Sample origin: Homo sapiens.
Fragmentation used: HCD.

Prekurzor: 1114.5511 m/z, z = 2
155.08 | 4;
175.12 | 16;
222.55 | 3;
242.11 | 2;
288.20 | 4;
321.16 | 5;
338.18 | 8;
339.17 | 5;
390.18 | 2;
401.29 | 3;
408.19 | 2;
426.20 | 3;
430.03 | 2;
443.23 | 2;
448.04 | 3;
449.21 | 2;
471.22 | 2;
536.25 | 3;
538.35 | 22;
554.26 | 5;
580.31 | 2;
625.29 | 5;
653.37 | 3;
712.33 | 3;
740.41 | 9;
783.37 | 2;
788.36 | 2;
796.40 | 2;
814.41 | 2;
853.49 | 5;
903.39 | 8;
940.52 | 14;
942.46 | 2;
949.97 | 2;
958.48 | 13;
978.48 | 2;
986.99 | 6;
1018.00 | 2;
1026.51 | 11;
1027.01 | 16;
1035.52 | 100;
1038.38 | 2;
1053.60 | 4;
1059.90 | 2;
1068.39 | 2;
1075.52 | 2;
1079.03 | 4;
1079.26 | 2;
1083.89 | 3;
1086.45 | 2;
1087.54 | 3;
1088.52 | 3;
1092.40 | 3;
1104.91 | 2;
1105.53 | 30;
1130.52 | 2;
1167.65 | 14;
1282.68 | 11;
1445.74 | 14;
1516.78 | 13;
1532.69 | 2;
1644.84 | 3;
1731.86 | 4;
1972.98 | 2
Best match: ASPGPSSQAYDNLSLSDHLLR
Match probability: 99%
Next best: none
Molecular formula: C95H150N28O34 | Error: +0.3 ppm | Bonds covered: 19 of 20 | Organism: Homo sapiens
Fragment matches:
155.08 | 4 = int PG;
175.12 | 16 = y1;
222.55 | 3 = none;
242.11 | 2 = int SPG;
288.20 | 4 = y2;
321.16 | 5 = none;
338.18 | 8 = none;
339.17 | 5 = int SPGP;
390.18 | 2 = none;
401.29 | 3 = y3;
408.19 | 2 = none;
426.20 | 3 = int PGPSS;
430.03 | 2 = none;
443.23 | 2 = none;
448.04 | 3 = none;
449.21 | 2 = none;
471.22 | 2 = int PSSQA;
536.25 | 3 = none;
538.35 | 22 = y4;
554.26 | 5 = int PGPSSQ;
580.31 | 2 = none;
625.29 | 5 = none;
653.37 | 3 = y5;
712.33 | 3 = b8;
740.41 | 9 = y6;
783.37 | 2 = b9;
788.36 | 2 = none;
796.40 | 2 = none;
814.41 | 2 = y14-NH3^2;
853.49 | 5 = y7;
903.39 | 8 = none;
940.52 | 14 = y8;
942.46 | 2 = none;
949.97 | 2 = y17-NH3^2;
958.48 | 13 = y17^2;
978.48 | 2 = y18-NH3^2;
986.99 | 6 = y18^2;
1018.00 | 2 = none;
1026.51 | 11 = y19-H2O^2;
1027.01 | 16 = y19-NH3^2;
1035.52 | 100 = y19^2;
1038.38 | 2 = none;
1053.60 | 4 = y9;
1059.90 | 2 = none;
1068.39 | 2 = none;
1075.52 | 2 = none;
1079.03 | 4 = y20^2;
1079.26 | 2 = none;
1083.89 | 3 = none;
1086.45 | 2 = none;
1087.54 | 3 = none;
1088.52 | 3 = none;
1092.40 | 3 = none;
1104.91 | 2 = none;
1105.53 | 30 = none;
1130.52 | 2 = none;
1167.65 | 14 = y10;
1282.68 | 11 = y11;
1445.74 | 14 = y12;
1516.78 | 13 = y13;
1532.69 | 2 = none;
1644.84 | 3 = y14;
1731.86 | 4 = y15;
1972.98 | 2 = y18